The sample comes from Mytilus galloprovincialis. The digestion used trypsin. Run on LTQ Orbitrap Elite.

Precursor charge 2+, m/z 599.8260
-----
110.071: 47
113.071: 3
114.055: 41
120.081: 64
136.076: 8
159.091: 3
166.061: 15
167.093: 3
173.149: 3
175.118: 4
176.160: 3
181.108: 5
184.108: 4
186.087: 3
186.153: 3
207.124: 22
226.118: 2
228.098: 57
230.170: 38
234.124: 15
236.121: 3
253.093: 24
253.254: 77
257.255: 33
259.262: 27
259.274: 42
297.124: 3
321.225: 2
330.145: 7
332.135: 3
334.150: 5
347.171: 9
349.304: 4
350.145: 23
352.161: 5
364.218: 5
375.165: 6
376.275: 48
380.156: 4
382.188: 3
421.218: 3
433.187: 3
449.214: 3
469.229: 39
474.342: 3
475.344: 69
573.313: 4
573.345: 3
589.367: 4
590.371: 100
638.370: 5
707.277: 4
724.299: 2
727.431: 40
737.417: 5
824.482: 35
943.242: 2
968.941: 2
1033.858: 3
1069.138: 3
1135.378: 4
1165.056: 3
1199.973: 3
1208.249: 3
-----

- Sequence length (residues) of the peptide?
  It has 8 residues.

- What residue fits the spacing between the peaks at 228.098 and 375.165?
  Delta = 147.067; match: phenylalanine (F) (residue mass 147.068).

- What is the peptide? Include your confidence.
  [+42.0106]-ANFPHDVK[+229.1629] (prob. 0.99)

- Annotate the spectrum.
  110.071 imm(H)
114.055 b1
120.081 imm(F)
228.098 b2
230.170 whole tag
253.093 internal HD
347.171 a3
350.145 internal PHD
352.161 internal HDV
364.218 y4^2+
375.165 b3
376.275 y1
382.188 internal FPH
449.214 internal PHDV
475.344 y2
573.345 y3-17
590.371 y3
707.277 b6-17
724.299 b6
727.431 y4
824.482 y5

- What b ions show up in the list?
  b1, b2, b3 and b6.

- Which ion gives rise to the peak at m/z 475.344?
  Identity of m/z 475.344: y2 - the last 2 residues (VK), charge 1+.